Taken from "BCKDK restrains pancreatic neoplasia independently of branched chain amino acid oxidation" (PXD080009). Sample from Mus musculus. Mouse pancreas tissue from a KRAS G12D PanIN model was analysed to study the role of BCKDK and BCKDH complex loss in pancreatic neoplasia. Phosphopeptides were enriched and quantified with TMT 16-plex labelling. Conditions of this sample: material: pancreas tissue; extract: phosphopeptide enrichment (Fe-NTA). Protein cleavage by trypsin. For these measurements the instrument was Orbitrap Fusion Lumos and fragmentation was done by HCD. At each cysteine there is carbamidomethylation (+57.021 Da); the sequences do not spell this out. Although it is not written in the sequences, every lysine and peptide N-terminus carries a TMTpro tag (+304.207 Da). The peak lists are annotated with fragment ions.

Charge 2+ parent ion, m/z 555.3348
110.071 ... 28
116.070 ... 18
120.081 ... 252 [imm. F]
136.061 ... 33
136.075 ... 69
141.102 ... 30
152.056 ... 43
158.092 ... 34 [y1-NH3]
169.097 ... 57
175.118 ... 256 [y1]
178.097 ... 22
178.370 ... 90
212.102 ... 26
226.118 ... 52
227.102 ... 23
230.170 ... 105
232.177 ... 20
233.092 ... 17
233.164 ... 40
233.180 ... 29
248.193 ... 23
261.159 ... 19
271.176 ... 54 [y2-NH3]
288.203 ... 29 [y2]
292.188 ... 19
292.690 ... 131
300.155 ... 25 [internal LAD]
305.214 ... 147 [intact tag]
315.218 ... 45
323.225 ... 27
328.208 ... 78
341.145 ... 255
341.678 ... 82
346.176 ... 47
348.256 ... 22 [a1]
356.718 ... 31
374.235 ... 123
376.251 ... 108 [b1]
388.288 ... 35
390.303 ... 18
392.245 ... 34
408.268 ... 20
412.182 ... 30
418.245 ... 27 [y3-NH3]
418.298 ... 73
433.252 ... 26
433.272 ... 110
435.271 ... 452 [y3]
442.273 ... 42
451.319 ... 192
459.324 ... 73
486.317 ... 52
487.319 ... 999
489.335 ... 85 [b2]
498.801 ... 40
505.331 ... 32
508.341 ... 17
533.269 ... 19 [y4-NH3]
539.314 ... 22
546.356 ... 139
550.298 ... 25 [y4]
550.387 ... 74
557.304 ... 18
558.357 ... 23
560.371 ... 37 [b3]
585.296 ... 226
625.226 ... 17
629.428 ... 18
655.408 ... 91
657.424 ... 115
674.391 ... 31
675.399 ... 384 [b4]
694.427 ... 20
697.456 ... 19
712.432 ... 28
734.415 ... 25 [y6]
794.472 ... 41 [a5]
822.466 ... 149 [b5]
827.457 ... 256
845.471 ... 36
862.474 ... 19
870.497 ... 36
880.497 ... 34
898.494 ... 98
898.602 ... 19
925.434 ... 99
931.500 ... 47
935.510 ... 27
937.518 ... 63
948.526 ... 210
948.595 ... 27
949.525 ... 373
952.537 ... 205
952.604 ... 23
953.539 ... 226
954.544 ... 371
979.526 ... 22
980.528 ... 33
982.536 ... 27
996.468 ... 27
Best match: ALADFIR
Match probability: 0.99
Alternative assignments: none
Chemical formula: C45[13C]7H85N11[15N]2O13; Theoretical neutral mass: 1108.6565 Da; Intensity explained: 25%; Backbone bonds with an ion: 6 of 6; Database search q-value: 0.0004; Organism: Mus musculus; Precursor neutral mass: 1108.655 Da; Order not fixed by the main ion series: none